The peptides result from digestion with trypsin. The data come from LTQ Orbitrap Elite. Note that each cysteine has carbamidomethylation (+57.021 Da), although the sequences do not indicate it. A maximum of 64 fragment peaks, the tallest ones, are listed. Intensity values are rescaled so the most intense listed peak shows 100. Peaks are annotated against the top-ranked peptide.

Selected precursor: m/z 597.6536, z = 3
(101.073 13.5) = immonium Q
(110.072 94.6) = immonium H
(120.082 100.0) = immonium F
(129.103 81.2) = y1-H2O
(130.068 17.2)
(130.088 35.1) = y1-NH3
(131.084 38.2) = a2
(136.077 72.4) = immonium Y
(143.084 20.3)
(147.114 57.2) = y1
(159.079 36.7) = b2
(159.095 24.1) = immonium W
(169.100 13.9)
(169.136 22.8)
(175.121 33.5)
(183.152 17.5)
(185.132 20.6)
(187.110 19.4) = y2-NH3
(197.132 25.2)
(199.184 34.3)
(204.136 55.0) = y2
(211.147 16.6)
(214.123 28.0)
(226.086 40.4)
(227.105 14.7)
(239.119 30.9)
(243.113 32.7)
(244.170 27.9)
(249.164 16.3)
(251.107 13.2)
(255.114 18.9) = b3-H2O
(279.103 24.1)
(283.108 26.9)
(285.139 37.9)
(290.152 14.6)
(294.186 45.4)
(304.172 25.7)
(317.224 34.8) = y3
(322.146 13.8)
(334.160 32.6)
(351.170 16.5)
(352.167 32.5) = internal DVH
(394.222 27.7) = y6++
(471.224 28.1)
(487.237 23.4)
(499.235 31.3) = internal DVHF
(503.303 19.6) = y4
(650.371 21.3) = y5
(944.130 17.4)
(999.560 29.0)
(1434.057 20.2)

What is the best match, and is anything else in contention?
TGNQLLYDVHFWIGK [0.99]

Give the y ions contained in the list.
y1, y2, y3, y4, y5 and y6.

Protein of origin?
Severin (CSKR_107082, A0A419QFQ4, Clonorchis sinensis), residues 79 to 93 (shared; other genes: 1).

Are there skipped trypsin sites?
No, none.